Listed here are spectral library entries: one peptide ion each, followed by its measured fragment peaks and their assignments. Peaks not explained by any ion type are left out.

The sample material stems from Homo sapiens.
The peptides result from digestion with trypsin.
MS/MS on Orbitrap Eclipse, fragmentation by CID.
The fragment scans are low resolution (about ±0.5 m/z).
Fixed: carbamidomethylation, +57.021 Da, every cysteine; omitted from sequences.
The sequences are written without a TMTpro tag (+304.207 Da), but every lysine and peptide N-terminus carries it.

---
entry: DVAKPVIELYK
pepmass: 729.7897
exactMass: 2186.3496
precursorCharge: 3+
data:
  420.24: 202  # b1
  451.34: 387  # y1
  452.28: 52  # y1+i
  511.89: 1000  # b4^2
  519.27: 81  # b2
  590.39: 85  # b3
  610.03: 600  # b6^2
  614.38: 465  # y2
  615.37: 111  # y2+i
  666.58: 748  # b7^2
  787.72: 702  # b9^2
  799.62: 169  # y8^2
  835.23: 219  # y9^2
  856.47: 335  # y4
  857.51: 151  # y4+i
  869.08: 354  # b10^2
  884.72: 442  # y10^2
  969.61: 204  # y5
  970.63: 132  # y5+i
  1022.66: 108  # b4
  1023.66: 50  # b4+i
  1165.66: 397  # y7
  1166.72: 220  # y7+i
Match probability: 99%

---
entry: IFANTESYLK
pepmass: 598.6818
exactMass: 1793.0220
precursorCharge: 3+
data:
  417.36: 56  # b5-18^2
  426.37: 73  # b5^2
  451.28: 764  # y1
  452.23: 100  # y1+i
  481.92: 206  # b6-18^2
  490.81: 85  # b6^2
  525.35: 118  # b7-18^2
  534.41: 196  # b7^2
  564.42: 553  # y2
  606.93: 499  # b8-18^2
  636.33: 40  # b3
  672.51: 1000  # b9^2
  727.43: 58  # y3
  728.47: 12  # y3+i
  750.50: 48  # b4
  814.49: 72  # y4
  815.43: 13  # y4+i
  980.53: 24  # b6
  1049.56: 142  # b7-18
  1230.72: 23  # b8
Match probability: 99%